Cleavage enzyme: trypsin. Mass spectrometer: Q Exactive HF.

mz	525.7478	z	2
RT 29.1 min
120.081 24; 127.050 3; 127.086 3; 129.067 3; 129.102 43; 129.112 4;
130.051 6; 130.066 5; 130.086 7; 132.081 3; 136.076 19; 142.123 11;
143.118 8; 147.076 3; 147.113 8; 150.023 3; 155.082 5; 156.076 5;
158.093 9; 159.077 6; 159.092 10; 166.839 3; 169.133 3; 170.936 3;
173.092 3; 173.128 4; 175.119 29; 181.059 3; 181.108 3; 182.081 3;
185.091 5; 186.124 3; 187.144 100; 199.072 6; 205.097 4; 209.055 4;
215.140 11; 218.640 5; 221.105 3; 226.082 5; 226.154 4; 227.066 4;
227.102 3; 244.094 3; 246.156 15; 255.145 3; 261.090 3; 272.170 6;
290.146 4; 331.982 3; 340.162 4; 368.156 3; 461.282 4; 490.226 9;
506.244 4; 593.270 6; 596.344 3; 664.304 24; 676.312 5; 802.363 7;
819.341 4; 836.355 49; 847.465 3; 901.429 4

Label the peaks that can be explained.
129.112 -> Imm-R; 158.093 -> y1-17; 159.077 -> internal AS; 175.119 -> y1; 187.144 -> a2; 215.140 -> b2; 244.094 -> internal GDA; 246.156 -> y2; 261.090 -> internal ME; 506.244 -> y4; 593.270 -> y5; 664.304 -> y6; 836.355 -> y8

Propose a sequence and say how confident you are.
1. TIGDASMEAR, 0.99

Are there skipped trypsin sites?
None present.

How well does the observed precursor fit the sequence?
The mass error is -0.1 ppm, as the calculated m/z is 525.7479.

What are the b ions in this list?
b2.